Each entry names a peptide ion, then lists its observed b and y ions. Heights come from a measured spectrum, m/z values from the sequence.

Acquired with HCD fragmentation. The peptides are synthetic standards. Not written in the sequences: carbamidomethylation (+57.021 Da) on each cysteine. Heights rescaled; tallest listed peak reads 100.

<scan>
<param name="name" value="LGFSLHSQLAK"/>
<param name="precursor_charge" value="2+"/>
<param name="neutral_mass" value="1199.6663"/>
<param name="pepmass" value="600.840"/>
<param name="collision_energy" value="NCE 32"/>
<productMz>147.1128 171.1128 218.1499 318.1812 405.2133 442.2534 515.7877 544.2984 546.3246 655.3562 683.3835 796.4676 870.4468 883.4996 983.5309 1054.5680 1087.5895</productMz>
<h>72.8 24.5 48.1 13.1 15.1 16.1 37.2 75.6 39.3 12.2 100.0 36.6 25.5 32.4 17.8 23.7 19.5</h>
<label>"y1" "b2" "y2" "b3" "b4" "y8^2" "y9^2" "y10^2" "y5" "b6" "y6" "y7" "b8" "y8" "b9" "b10" "y10"</label>
</scan>

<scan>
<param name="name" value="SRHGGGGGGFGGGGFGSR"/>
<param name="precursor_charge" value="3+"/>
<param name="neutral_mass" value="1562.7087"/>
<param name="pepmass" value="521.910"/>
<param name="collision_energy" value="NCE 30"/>
<productMz>175.1190 233.6241 244.1404 262.1510 276.6355 290.6455 305.1462 319.1725 333.6570 347.6670 362.1677 381.1993 421.2012 435.7019 438.2208 464.2126 466.2408 492.7234 495.2422 523.2623 549.7448 552.2637 580.2838 609.2852 637.3052 666.3066 694.3267 723.3281 841.3951 870.3965 898.4166 927.4180 955.4380</productMz>
<h>13.7 4.9 3.5 1.5 1.9 3.5 7.8 18.8 17.8 3.2 55.3 3.2 5.8 15.4 1.1 25.1 11.7 10.4 2.8 15.9 3.3 1.9 23.2 5.6 41.1 9.0 100.0 61.9 5.8 11.2 3.2 3.4 1.6</h>
<label>"y1" "y4^2" "b2" "y2" "b6^2" "y6^2" "b7^2" "y3" "b8^2" "y8^2" "b9^2" "b3" "y9^2" "b10^2" "b4" "b11^2" "y4" "b12^2" "b5" "y5" "b14^2" "b6" "y6" "b7" "y7" "b8" "y8" "b9" "y9" "b10" "y10" "b11" "y11"</label>
</scan>

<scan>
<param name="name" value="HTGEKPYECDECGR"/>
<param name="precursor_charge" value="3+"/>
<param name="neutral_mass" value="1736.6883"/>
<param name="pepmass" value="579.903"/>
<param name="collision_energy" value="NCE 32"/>
<productMz>175.1190 232.1404 239.1139 325.6665 392.1711 407.1981 425.1779 521.2137 553.2729 593.2186 609.2482 636.2406 657.2661 750.2981 796.2712 800.8220 925.3138 1088.3772 1185.4299</productMz>
<h>22.5 10.5 67.5 15.2 28.6 14.2 13.7 47.5 19.6 55.1 16.4 36.6 28.9 67.1 81.6 100.0 40.8 23.7 71.9</h>
<label>"y1" "y2" "b2" "b6^2" "y3" "b7^2" "b4" "y4" "b5" "y9^2" "b10^2" "y5" "y10^2" "y12^2" "y6" "y13^2" "y7" "y8" "y9"</label>
</scan>

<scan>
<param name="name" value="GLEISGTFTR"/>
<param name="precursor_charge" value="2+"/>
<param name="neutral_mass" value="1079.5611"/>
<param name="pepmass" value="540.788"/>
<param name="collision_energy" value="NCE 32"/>
<productMz>171.1128 175.1190 276.1666 300.1554 334.6718 413.2395 423.2350 500.2715 524.2827 581.3042 668.3362 781.4203 910.4629</productMz>
<h>48.4 7.1 3.1 31.7 0.5 1.7 6.6 1.2 5.8 35.5 100.0 48.6 26.0</h>
<label>"b2" "y1" "y2" "b3" "y6^2" "b4" "y3" "b5" "y4" "y5" "y6" "y7" "y8"</label>
</scan>

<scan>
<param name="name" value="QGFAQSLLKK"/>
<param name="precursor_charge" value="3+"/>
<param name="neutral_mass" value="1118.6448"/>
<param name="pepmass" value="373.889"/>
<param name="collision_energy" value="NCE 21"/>
<productMz>147.1128 186.0873 194.6496 251.1916 275.2078 294.7076 333.1557 358.7369 388.2918 394.2554 404.1928 467.7896 487.2769 496.3004 501.3759 532.2514 588.4079 619.2834 716.4665 732.3675 787.5036</productMz>
<h>11.7 2.7 1.8 5.8 11.2 33.0 4.5 39.2 32.2 100.0 10.2 41.3 6.3 39.1 18.6 2.7 51.8 2.9 6.8 0.7 5.2</h>
<label>"y1" "b2" "y3^2" "y4^2" "y2" "y5^2" "b3" "y6^2" "y3" "y7^2" "b4" "y8^2" "b9^2" "y9^2" "y4" "b5" "y5" "b6" "y6" "b7" "y7"</label>
</scan>

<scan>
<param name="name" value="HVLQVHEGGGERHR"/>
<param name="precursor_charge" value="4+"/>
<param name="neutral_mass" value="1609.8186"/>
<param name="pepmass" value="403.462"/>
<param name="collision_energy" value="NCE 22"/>
<productMz>175.1190 234.6431 237.1346 239.6423 345.5007 357.7059 378.5235 384.6966 422.2272 433.8899 449.2179 458.9044 478.2773 479.5762 491.9272 517.7474 567.2816 572.2807 577.3456 631.3109 650.3312 687.8529</productMz>
<h>34.7 8.5 30.2 3.0 42.4 31.4 9.6 35.2 14.0 7.9 99.4 100.0 23.7 53.0 52.9 53.6 24.9 2.8 23.4 15.9 4.2 3.3</h>
<label>"y1" "y3^2" "b2" "b4^2" "y9^3" "b6^2" "y10^3" "y7^2" "b7^2" "b12^3" "y8^2" "y12^3" "b4" "b13^3" "y13^3" "y9^2" "y10^2" "b11^2" "b5" "y11^2" "b12^2" "y12^2"</label>
</scan>

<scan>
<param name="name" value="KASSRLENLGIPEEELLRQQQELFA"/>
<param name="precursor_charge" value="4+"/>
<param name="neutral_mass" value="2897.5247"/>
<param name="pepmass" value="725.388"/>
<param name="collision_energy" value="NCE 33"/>
<productMz>200.1394 237.1234 350.2074 374.2034 443.7407 500.2827 508.9387 528.7935 585.3355 633.8619 679.3760 698.3832 722.0622 762.9045 764.7484 772.4312 807.4346 827.4258 850.4488 883.9678 886.4741 940.5098 999.5582 1018.5604 1019.5269 1056.5796 1082.5897 1132.6110 1146.6189 1169.6637 1210.6482 1275.1696</productMz>
<h>2.8 66.5 2.4 3.0 3.2 8.1 1.4 59.7 100.0 5.0 6.9 12.4 3.8 12.3 5.8 3.5 7.2 21.5 11.4 4.8 2.1 3.7 3.4 4.3 3.1 17.6 4.4 2.9 9.4 48.5 2.5 10.5</h>
<label>"b2" "y2" "y3" "b4" "b8^2" "b9^2" "b14^3" "b10^2" "b11^2" "b12^2" "b18^3" "b13^2" "b19^3" "b14^2" "b20^3" "b7" "b21^3" "b15^2" "b22^3" "b16^2" "b8" "b17^2" "b9" "b18^2" "y8" "b10" "b19^2" "y9" "b20^2" "b11" "b21^2" "b22^2"</label>
</scan>

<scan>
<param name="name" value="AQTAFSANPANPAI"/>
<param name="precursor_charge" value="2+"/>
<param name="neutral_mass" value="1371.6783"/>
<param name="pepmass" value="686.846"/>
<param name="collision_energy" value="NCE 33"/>
<productMz>132.1019 200.1030 203.1390 300.1918 301.1506 372.1878 414.2347 519.2562 582.3246 606.2882 677.3253 696.3675 791.3682 959.4581 1073.5011</productMz>
<h>9.4 31.1 11.8 100.0 18.2 9.4 17.0 11.4 29.1 4.0 5.6 3.4 18.5 5.0 9.3</h>
<label>"y1" "b2" "y2" "y3" "b3" "b4" "y4" "b5" "y6" "b6" "b7" "y7" "b8" "b10" "b11"</label>
</scan>

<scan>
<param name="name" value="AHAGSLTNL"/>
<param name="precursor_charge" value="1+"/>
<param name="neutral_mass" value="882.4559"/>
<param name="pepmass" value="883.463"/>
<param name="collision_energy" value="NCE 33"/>
<productMz>209.1033 280.1404 337.1619 347.1925 424.1939 537.2780 638.3256 752.3686 812.4261</productMz>
<h>100.0 58.3 20.8 5.8 26.8 27.9 10.4 7.8 6.9</h>
<label>"b2" "b3" "b4" "y3" "b5" "b6" "b7" "b8" "y8"</label>
</scan>

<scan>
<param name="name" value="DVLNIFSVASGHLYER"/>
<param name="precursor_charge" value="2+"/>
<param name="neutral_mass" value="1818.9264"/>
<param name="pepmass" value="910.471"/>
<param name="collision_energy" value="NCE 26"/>
<productMz>175.1190 215.1026 304.1616 328.1867 442.2296 467.2249 555.3137 580.3090 633.3173 689.8593 702.3821 717.3679 746.8808 774.3893 789.4141 803.4229 852.9570 861.4213 888.4825 932.4584 959.5197 1031.5269 1118.5588 1240.6321 1265.6273 1353.7162 1378.7114 1492.7543</productMz>
<h>9.4 20.9 7.7 21.0 60.2 14.4 44.5 11.0 12.1 8.8 8.1 11.2 30.6 29.0 6.0 31.7 5.7 44.3 2.3 82.2 7.3 30.2 67.1 5.8 100.0 4.8 14.0 9.2</h>
<label>"y1" "b2" "y2" "b3" "b4" "y3" "b5" "y4" "y11^2" "y12^2" "b6" "y5" "y13^2" "y6" "b7" "y14^2" "y15^2" "y7" "b8" "y8" "b9" "y9" "y10" "b12" "y11" "b13" "y12" "y13"</label>
</scan>

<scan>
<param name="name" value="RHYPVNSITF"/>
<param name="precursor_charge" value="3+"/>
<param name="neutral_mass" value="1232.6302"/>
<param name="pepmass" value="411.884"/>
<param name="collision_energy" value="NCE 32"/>
<productMz>166.0863 229.1190 267.1339 277.6453 294.1673 327.1795 384.2010 427.7170 457.2306 653.3518 767.3947 854.4268</productMz>
<h>100.0 6.0 24.0 9.7 17.3 17.8 30.4 23.6 40.1 22.0 12.0 20.6</h>
<label>"y1" "b3^2" "y2" "b4^2" "b2" "b5^2" "b6^2" "b7^2" "b3" "b5" "b6" "b7"</label>
</scan>

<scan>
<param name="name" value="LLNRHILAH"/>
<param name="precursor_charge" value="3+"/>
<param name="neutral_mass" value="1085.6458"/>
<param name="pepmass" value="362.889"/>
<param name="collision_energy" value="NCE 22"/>
<productMz>156.0768 227.1139 227.1446 227.1754 249.1634 295.6741 317.6928 340.1979 373.7246 374.2348 430.7461 453.2820 466.2954 487.2881 497.3195 590.3409 634.3784 747.4624</productMz>
<h>33.8 12.5 4.1 6.8 0.9 2.2 14.9 16.6 2.5 12.6 95.8 11.0 10.1 100.0 2.3 1.7 20.7 4.2</h>
<label>"y1" "y2" "y4^2" "b2" "b4^2" "y5^2" "b5^2" "y3" "y6^2" "b6^2" "y7^2" "y4" "b8^2" "y8^2" "b4" "y5" "b5" "b6"</label>
</scan>